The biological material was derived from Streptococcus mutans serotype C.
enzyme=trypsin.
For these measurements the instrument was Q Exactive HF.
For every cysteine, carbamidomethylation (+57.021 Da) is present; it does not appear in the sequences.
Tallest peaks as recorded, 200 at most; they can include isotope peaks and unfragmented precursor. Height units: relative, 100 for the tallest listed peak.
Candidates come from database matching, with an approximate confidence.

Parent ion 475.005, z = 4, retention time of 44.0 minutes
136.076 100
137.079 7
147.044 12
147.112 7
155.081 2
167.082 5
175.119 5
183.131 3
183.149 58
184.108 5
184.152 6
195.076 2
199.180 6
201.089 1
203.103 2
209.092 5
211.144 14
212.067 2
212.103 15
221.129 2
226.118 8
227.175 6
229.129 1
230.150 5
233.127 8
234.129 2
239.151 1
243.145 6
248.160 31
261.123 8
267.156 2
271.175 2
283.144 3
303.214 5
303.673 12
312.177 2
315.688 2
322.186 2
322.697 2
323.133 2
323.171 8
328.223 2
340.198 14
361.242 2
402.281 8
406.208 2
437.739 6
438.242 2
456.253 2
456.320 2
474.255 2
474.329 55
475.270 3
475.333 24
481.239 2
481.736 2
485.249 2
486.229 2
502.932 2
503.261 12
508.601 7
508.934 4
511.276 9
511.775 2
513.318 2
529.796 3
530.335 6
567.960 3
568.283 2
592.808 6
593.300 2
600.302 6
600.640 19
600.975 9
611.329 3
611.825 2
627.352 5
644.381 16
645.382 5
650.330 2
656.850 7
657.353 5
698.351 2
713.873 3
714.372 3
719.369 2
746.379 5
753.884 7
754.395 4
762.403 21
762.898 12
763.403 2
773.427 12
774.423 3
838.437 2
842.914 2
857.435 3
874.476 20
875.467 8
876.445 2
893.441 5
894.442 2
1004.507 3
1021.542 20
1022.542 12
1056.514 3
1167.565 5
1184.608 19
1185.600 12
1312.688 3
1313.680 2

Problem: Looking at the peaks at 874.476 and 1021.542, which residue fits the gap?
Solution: Gap 147.066: phenylalanine (F), residue mass 147.068.

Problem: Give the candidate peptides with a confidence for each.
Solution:
1) YPLPNKYFTENQVRK | 99%

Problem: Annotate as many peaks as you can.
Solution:
* 147.112 = y1
* 303.214 = y2
* 402.281 = y3
* 530.335 = y4
* 644.381 = y5
* 322.697 = y5^2+
* 773.427 = y6
* 874.476 = y7
* 437.739 = y7^2+
* 1021.542 = y8
* 511.276 = y8^2+
* 1184.608 = y9
* 592.808 = y9^2+
* 1312.688 = y10
* 656.850 = y10^2+
* 713.873 = y11^2+
* 762.403 = y12^2+
* 508.601 = y12^3+
* 261.123 = b2
* 876.445 = b7
* 513.318 = y4-NH3
* 627.352 = y5-NH3
* 857.435 = y7-NH3
* 1004.507 = y8-NH3
* 1167.565 = y9-NH3
* 753.884 = y12-NH3^2+
* 568.283 = b5-NH3
* 503.261 = b8-H2O^2+
* 233.127 = a2
* 183.149 = int. PL-CO
* 184.108 = int. PN-CO
* 211.144 = int. PL
* 212.103 = int. PN
* 243.145 = int. NK
* 340.198 = int. PNK
* 406.208 = int. NKY
* 650.330 = int. PNKYF
* 136.076 = imm Y
* 137.079 = imm Y isotope
* 184.152 = int. PL-CO isotope
* 234.129 = a2 isotope
* 438.242 = y7^2+ isotope
* 508.934 = y12^3+ isotope
* 511.775 = y8^2+ isotope
* 645.382 = y5 isotope
* 657.353 = y10^2+ isotope
* 714.372 = y11^2+ isotope
* 762.898 = y12^2+ isotope
* 763.403 = y12^2+ 2nd isotope
* 1022.542 = y8 isotope

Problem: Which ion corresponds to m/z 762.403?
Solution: At m/z 762.403: y12^2+, corresponding to the last 12 residues (PNKYFTENQVRK), charge 2+.

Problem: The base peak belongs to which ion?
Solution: The peak at m/z 136.076 is assigned to imm Y, which represents the immonium ion of tyrosine.

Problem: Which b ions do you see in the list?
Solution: b2 and b7.

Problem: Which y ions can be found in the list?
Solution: y1, y2, y3, y4, y5, y6, y7, y8, y9, y10, y11 and y12.